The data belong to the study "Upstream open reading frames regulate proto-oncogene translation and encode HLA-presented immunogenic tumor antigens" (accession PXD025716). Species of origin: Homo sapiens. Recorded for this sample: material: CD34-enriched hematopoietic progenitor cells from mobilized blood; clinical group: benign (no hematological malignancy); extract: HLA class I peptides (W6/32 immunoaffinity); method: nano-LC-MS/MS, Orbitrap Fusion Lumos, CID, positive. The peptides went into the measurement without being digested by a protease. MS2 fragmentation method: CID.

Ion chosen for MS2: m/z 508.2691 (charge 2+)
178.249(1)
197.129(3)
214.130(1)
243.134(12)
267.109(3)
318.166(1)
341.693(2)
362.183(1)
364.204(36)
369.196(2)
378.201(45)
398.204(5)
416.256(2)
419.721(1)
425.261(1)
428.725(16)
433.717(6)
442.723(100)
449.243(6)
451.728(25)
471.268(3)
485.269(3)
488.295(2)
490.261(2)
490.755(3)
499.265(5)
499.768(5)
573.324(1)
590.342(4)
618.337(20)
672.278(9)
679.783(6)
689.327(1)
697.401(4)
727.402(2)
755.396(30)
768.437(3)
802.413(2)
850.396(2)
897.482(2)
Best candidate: GRLGSFHEL, 0.99
Mods: none
Formula: C45H70N14O13
Mass error: -1.0 ppm
Bonds covered: 6 of 8
Protein: Serine/threonine-protein phosphatase 6 regulatory subunit 3 (PPP6R3, Q5H9R7)
Protein positions: 311-319
Organism: Homo sapiens
Measured neutral mass: 1014.524 Da
Residues whose order the peaks leave open: G1-R2, G4-S5
Interpreted peaks: [(398.204, "y3+"), (689.327, "y6+"), (802.413, "y7+"), (214.130, "b2+"), (471.268, "b5+"), (618.337, "b6+"), (755.396, "b7+"), (378.201, "b7++"), (442.723, "b8++"), (243.134, "y2-H2O+"), (369.196, "b7-H2O++"), (433.717, "b8-H2O++"), (590.342, "a6+"), (727.402, "a7+"), (499.265, "p-H2O++"), (267.109, "int. HE"), (499.768, "p-H2O++ isotope")]